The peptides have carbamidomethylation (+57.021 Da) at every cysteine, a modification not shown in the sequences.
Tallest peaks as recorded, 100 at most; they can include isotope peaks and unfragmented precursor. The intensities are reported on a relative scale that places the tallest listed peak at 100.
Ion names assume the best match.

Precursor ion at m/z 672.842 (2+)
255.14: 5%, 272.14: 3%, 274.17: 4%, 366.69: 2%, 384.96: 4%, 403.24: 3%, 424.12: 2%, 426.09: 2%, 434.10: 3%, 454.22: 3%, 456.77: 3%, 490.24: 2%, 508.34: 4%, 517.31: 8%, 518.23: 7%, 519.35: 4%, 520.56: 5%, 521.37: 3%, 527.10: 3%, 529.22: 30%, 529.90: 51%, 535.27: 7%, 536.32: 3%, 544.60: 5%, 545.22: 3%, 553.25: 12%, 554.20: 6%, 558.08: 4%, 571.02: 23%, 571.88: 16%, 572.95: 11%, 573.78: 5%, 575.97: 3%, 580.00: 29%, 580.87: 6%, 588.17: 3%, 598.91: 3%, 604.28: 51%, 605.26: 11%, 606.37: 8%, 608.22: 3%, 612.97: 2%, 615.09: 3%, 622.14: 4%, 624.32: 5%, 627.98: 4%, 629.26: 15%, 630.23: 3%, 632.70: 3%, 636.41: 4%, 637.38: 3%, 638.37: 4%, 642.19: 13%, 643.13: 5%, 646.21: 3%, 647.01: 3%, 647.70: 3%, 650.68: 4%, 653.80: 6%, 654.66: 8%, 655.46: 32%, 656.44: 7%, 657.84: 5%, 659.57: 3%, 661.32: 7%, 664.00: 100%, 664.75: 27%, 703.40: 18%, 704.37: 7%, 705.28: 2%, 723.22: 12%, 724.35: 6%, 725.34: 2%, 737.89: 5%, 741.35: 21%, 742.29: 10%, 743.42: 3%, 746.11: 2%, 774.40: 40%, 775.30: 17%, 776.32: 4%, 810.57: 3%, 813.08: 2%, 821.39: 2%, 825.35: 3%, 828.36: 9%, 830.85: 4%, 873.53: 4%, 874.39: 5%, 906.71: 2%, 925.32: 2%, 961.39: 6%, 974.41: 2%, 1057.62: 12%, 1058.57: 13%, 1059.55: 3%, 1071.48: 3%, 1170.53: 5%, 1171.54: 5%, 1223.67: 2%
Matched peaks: 274.17 = y2, 403.24 = y3, 517.31 = y4, 604.28 = y5, 703.40 = y6, 774.40 = y7, 873.53 = y8, 1057.62 = y10, 529.22 = y10++, 580.00 = y11++, 642.19 = b7, 741.35 = b8, 828.36 = b9, 1071.48 = b11, 1170.53 = b12, 571.02 = y11-H2O++, 454.22 = b5-H2O, 553.25 = b6-H2O, 624.32 = b7-H2O, 723.22 = b8-H2O, 664.00 = precursor-H2O++, 554.20 = b6-H2O 13C, 605.26 = y5 13C, 643.13 = b7 13C, 704.37 = y6 13C, 724.35 = b8-H2O 13C, 742.29 = b8 13C, 775.30 = y7 13C, 1171.54 = b12 13C
Sequence: ADTPSVAVSNEVR, probability 99%
Elemental formula: C55H93N17O22; Theoretical neutral mass: 1343.6681 Da; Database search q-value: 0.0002; Species: Ceratopteris richardii; Order not shown by the fragments: A1-D2, P4-S5

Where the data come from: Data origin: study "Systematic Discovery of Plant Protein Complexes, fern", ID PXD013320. Derived from Ceratopteris richardii. Experimental condition: run type: fraction series; material: frond extract; extract: native extract, size exclusion chromatography. Peptides were generated by digestion with trypsin. Tandem mass spectra were obtained on Orbitrap Fusion. MS2 resolution: low (0.5 m/z tolerance).